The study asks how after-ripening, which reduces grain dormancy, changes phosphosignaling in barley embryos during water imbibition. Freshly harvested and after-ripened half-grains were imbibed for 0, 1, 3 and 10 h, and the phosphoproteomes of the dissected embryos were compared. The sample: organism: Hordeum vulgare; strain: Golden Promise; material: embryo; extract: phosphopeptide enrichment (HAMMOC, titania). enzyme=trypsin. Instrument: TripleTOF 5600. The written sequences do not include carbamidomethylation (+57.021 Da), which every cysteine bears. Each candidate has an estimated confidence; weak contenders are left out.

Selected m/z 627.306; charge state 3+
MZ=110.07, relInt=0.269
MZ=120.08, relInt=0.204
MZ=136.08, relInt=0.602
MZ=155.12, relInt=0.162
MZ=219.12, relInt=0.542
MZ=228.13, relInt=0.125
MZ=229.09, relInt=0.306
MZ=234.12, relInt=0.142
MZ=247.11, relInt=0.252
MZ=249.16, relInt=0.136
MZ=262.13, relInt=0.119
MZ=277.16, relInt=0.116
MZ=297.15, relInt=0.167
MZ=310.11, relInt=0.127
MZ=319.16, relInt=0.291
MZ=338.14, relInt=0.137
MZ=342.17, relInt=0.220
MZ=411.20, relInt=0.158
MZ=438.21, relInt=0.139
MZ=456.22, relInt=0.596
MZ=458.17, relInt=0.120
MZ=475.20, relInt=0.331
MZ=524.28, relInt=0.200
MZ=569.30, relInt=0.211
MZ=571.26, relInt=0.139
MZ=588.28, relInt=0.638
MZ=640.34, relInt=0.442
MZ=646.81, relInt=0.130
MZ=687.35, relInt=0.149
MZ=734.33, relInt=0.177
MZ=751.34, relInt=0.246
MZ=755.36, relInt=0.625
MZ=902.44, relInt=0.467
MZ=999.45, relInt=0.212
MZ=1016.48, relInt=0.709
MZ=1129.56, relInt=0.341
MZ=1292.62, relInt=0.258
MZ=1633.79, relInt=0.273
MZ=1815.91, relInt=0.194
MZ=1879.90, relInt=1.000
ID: M(ox)VNNIYLNFDALHGDK
Posterior probability: 99%
Mods: oxidation on M1
Chemical formula: C83H126N22O26S
Calculated mass: 1878.8934 Da
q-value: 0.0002
Order taken from the database: M1-V2, G14-K16
Peaks accounted for: imm(H) (110.07) | imm(F) (120.08) | imm(Y) (136.08) | a2 (219.12) | NI internal (228.13) | NN internal (229.09) | b2 (247.11) | b3-CH4SO (297.15) | HGD internal (310.11) | y3 (319.16) | NNI internal (342.17) | b4-CH4SO (411.20) | y4-H2O (438.21) | y4 (456.22) | b4-NH3 (458.17) | b4 (475.20) | b5-CH4SO (524.28) | y5 (569.30) | b5-NH3 (571.26) | b5 (588.28) | y6 (640.34) | y11²⁺ (646.81) | b6-NH3 (734.33) | b6 (751.34) | y7 (755.36) | y8 (902.44) | y9-NH3 (999.45) | y9 (1016.48) | y10 (1129.56) | y11 (1292.62) | y14 (1633.79) | p (1879.90)